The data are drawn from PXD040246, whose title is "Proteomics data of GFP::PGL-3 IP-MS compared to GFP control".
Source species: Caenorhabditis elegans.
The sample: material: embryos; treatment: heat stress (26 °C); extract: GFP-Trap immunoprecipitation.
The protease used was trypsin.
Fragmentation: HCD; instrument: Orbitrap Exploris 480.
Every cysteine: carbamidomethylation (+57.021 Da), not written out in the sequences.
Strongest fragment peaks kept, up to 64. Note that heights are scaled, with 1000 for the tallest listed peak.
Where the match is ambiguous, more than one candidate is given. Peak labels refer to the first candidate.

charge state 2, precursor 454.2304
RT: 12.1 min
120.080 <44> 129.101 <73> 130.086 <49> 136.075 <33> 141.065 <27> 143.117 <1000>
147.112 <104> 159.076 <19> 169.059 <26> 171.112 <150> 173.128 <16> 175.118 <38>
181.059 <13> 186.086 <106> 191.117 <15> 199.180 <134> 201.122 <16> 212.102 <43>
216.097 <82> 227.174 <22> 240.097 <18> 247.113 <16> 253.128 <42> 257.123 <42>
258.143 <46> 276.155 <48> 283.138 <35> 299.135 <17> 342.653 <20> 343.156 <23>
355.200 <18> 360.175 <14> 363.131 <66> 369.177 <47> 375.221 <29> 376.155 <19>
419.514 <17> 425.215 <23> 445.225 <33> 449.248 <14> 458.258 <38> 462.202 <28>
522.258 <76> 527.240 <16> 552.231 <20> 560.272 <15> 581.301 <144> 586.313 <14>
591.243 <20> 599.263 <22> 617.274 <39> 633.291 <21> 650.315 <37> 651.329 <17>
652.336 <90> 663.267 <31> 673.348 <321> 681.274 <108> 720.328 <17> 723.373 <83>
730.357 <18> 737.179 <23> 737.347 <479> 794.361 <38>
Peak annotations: 147.112 y1; 276.155 y2; 375.221 y3; 522.258 y4; 650.315 y5; 737.347 y6; 369.177 y6 2+; 171.112 b2; 258.143 b3; 129.101 y1-H2O; 130.086 y1-NH3; 458.258 y4-CH4SO; 586.313 y5-CH4SO; 633.291 y5-NH3; 673.348 y6-CH4SO; 360.175 y6-H2O 2+; 143.117 a2; 445.225 parent-H2O 2+; 173.128 IS-CO internal; 201.122 IS internal; 216.097 SQ internal; 363.131 SQM(+15.99) internal; 376.155 M(+15.99)VE internal; 462.202 SQM(+15.99)V internal
Peptide: GISQM(+15.99)VEK
Estimated confidence: 99%
Also possible: none close
Theoretical neutral mass: 906.4481 Da | Mass error: -2.0 ppm | Matched intensity: 65% | Neutral mass: 906.446 Da